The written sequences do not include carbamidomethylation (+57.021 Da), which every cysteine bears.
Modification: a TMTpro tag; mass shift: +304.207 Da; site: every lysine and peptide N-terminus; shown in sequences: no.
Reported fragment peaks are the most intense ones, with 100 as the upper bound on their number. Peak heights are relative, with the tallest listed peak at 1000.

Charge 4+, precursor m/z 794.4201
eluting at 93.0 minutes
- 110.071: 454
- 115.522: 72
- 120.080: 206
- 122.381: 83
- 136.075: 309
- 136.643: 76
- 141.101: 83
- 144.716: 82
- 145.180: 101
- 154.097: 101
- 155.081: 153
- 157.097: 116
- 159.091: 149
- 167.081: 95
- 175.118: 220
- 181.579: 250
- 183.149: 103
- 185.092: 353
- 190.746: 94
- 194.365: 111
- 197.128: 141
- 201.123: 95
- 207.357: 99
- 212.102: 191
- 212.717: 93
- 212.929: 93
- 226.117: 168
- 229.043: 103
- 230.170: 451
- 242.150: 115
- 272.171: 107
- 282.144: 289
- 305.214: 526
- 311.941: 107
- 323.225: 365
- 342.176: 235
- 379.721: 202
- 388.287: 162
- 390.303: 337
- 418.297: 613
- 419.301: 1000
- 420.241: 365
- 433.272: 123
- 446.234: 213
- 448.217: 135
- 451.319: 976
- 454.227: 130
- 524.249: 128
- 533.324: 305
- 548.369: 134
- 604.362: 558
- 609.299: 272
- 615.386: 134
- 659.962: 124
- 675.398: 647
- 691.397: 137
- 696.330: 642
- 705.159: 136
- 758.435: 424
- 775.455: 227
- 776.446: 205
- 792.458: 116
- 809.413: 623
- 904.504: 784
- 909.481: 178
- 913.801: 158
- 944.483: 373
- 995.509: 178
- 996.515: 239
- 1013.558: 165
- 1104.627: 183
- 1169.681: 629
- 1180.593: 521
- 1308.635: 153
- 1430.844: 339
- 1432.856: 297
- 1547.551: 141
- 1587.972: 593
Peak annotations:
y1: 175.12
y4: 446.23
y5: 609.30
y6: 696.33
y7: 809.41
y9: 995.51
y11: 1180.59
b1: 420.24
b2: 533.32
b3: 604.36
b4: 675.40
b5: 776.45
b6: 904.50
b8: 1104.63
y3-NH3: 342.18
b5-H2O: 758.44
int. PSP: 282.14
Imm-Y: 136.08
intact tag: 305.21
Candidate peptides:
- DLAATQISPSPPSPSIQGQSVLSYSPSR (almost certain)
Modified residues: only the fixed ones; Calculated mass: 3173.6529 Da; Mass error: -0.5 ppm; Bonds covered: 14 of 27; From protein: Transmembrane protein 209 (Tmem209, Q8BRG8); Neutral mass: 3173.651 Da

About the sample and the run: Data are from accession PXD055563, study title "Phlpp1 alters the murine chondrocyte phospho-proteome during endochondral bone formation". Taxon: Mus musculus. Conditions of this sample: material: chondrocytes; extract: total protein (unenriched); fraction: 03. Digestion: trypsin. Instrument for these spectra: Orbitrap Fusion Lumos.